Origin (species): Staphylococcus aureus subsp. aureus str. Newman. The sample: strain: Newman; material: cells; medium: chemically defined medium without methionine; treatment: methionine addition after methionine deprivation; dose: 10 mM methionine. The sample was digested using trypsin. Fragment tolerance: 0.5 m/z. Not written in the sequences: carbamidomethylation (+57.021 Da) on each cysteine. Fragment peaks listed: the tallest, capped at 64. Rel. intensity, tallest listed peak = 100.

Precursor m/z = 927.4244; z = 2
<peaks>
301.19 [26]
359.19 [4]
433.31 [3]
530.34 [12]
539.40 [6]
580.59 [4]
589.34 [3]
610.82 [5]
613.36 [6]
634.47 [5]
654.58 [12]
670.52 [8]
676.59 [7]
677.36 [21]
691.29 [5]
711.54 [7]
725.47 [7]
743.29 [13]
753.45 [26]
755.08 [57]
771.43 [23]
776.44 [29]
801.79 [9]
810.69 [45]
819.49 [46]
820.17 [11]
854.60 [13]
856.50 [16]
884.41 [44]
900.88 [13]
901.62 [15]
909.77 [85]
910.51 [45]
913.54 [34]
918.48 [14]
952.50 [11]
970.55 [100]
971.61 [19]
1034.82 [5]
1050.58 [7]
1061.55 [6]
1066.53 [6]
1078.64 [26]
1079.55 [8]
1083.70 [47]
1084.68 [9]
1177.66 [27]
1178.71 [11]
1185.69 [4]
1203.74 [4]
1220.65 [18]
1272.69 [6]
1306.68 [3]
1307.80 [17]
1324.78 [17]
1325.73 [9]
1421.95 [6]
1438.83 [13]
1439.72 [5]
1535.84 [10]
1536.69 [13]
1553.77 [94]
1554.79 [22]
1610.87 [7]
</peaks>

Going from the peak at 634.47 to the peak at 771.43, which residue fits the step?
Observed difference: 136.96. Matching residue: histidine (H). Residue mass: 137.06.

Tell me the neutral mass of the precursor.
The value is 1852.834 Da, the product of (m/z − 1.00728) and 2.

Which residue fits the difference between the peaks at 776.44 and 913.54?
A gap of 137.10 fits histidine (H), residue mass 137.06.

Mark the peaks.
970.55 [y9] | 1553.77 [b14] | 755.08 [y14^2] | 1083.70 [y10] | 819.49 [y15^2] | 810.69 [y15-18^2] | 884.41 [b8] | 913.54 [y8] | 776.44 [y7] | 1177.66 [b11] | 301.19 [y3] | 1078.64 [b10] | 753.45 [b7-18] | 771.43 [b7] | 1554.79 [b14 13C] | 677.36 [y6] | 971.61 [y9 13C] | 1220.65 [y11] | 1307.80 [y12] | 1324.78 [b12] | 856.50 [a8] | 918.48 [precursor-18^2] | 1536.69 [b14-17] | 1438.83 [b13] | 854.60 [b16^2] | 743.29 [a7] | 530.34 [y5 or b5-17] | 654.58 [y12^2] | 952.50 [y9-18] | 1178.71 [b11 13C] | 1535.84 [b14-18] | 1084.68 [y10 13C] | 1325.73 [b12 13C] | 1079.55 [b10 13C] | 1610.87 [b15] | 1050.58 [a10] | 1066.53 [y10-17] | 1061.55 [b10-17] | 1421.95 [y13] | 1439.72 [b13 13C] | 610.82 [y11^2] | 634.47 [b6] | 1203.74 [y11-17] | 1306.68 [b12-18] | 589.34 [b11^2] | 433.31 [b4]

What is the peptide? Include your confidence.
SEESNSHLGHVFNDGPK
Conf.: near certain, 99%